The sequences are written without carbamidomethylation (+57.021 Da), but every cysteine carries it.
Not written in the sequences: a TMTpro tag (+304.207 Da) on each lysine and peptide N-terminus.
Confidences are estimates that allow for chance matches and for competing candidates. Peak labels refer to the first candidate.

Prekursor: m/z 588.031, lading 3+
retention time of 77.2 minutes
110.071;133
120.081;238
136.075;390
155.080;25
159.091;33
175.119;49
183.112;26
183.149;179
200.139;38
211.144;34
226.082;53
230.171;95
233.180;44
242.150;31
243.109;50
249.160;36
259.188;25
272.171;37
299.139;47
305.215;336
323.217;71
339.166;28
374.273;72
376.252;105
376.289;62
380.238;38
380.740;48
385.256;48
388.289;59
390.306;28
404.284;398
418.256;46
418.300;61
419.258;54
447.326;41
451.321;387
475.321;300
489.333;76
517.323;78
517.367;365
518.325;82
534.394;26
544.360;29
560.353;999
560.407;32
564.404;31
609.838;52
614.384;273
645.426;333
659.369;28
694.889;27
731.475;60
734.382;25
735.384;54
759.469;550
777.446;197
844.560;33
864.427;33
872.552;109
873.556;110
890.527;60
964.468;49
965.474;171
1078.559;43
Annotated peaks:
y1: 451.321
y2: 614.384
y3: 777.446
y4: 890.527
b1: 404.284
b2: 517.367
b3: 645.426
b4: 759.469
b5: 872.552
a1: 376.289
a4: 731.475
a5: 844.560
internal IQ: 242.150
internal QN: 243.109
immonium Y: 136.075
tag ion: 305.215
b5 M+1: 873.556
Proposed peptide: VIQNIIYYK (confidence 0.99)
Monoisotopic mass: 1761.0686 Da
Explained intensity: 49%
Bond coverage: 8 of 8
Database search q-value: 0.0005
Species: Homo sapiens
Order taken from the database: none

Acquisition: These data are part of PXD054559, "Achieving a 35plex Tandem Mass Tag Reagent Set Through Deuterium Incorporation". Organism of origin: Homo sapiens. Experimental condition: material: cells. Protease: trypsin. Fragmented by HCD.